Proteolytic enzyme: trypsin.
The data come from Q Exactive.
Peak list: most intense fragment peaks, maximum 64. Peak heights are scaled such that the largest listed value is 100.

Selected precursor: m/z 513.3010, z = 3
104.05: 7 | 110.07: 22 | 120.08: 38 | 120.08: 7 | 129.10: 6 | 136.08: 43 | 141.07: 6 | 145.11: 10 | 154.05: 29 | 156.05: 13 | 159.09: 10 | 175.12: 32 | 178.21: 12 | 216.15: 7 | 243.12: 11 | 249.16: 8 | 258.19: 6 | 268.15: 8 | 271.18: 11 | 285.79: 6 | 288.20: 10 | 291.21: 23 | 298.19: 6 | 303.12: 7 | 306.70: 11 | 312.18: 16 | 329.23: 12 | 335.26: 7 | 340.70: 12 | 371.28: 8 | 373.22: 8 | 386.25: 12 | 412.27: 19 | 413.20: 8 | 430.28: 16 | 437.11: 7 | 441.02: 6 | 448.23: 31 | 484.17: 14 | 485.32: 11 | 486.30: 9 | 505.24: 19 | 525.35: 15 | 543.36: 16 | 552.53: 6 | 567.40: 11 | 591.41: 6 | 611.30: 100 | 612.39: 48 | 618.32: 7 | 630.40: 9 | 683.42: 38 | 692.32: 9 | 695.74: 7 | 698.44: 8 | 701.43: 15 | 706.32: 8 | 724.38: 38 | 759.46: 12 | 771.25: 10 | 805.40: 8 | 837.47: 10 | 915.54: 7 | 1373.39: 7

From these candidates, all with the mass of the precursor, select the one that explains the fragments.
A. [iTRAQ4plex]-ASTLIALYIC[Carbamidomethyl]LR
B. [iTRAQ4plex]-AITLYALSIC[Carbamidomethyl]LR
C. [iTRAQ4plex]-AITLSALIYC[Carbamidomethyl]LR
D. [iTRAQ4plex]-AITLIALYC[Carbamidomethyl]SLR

C; [iTRAQ4plex]-AITLSALIYC[Carbamidomethyl]LR.

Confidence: 0.99
Assigned peaks:
175.12  y1
288.20  y2
448.23  y3
611.30  y4
724.38  y5
837.47  y6
216.15  b1
329.23  b2
430.28  b3
543.36  b4
630.40  b5
701.43  b6
271.18  y2-NH3
412.27  b3-H2O
525.35  b4-H2O
612.39  b5-H2O
683.42  b6-H2O
136.08  Imm-Y
145.11  cleaved tag